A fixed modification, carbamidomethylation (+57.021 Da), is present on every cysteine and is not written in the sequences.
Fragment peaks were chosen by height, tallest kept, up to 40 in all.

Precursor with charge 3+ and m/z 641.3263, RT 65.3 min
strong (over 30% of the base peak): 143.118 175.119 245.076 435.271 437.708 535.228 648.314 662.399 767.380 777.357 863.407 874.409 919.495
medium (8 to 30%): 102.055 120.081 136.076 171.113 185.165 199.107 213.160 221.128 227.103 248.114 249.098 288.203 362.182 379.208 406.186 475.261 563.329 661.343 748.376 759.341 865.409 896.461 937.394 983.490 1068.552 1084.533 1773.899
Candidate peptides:
1. QHLIAM[Oxidation]GATSSM[Oxidation]NIFLR [99%]
Mods: oxidation on M6 and oxidation on M12
Molecular formula: C82H136N24O25S2
Theoretical neutral mass: 1920.9550 Da
Precursor error: +1.1 ppm
Explained intensity: 38%
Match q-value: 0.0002
Measured neutral mass: 1920.957 Da
Residues the ladder does not order: Q1-L3, I4-A5, M6-G7, S11-M12, N13-I14
Identified fragments: 120.081 -> imm. F; 175.119 -> y1; 248.114 -> b2-H2O; 249.098 -> b2-NH3; 288.203 -> y2; 362.182 -> b3-NH3; 379.208 -> b3; 435.271 -> y3; 475.261 -> b4-NH3; 563.329 -> b5; 662.399 -> y5; 767.380 -> b7; 865.409 -> b16-H2O++; 896.461 -> y7; 919.495 -> y8-CH4SO; 983.490 -> y8; 1084.533 -> y9

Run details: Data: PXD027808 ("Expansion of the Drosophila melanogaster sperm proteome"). The sample is from Drosophila melanogaster. Recorded for this sample: strain: w1118; material: sperm from seminal vesicles; time: 7 days old; medium: cornmeal medium. Digest: trypsin. Measurements were performed with Q Exactive as the instrument.